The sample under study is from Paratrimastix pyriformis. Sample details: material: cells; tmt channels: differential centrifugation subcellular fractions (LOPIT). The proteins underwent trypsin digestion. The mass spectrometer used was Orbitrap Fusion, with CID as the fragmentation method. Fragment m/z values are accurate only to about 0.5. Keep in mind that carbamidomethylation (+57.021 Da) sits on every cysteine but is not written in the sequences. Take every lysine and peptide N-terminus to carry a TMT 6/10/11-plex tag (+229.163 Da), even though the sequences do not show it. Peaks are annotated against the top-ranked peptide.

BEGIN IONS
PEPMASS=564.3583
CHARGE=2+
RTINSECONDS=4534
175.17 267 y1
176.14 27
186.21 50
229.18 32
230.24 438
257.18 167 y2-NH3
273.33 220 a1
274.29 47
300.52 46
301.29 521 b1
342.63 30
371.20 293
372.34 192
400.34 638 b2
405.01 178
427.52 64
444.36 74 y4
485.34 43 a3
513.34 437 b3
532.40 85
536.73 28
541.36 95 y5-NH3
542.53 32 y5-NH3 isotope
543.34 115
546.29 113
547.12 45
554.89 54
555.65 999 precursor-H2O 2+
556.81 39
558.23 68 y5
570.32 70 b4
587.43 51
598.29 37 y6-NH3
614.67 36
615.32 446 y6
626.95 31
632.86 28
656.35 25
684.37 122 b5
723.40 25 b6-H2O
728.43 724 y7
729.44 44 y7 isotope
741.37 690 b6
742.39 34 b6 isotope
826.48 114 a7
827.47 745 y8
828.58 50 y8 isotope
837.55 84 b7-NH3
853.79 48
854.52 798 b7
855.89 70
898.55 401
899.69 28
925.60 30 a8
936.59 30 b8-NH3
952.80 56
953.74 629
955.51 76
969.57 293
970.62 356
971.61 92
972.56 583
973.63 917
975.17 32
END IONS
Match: AVIGNGIVR (99%)
Modifications: only the fixed ones
Precursor mass error: -0.4 ppm
Bonds covered: 8 of 8
Taxon: Paratrimastix pyriformis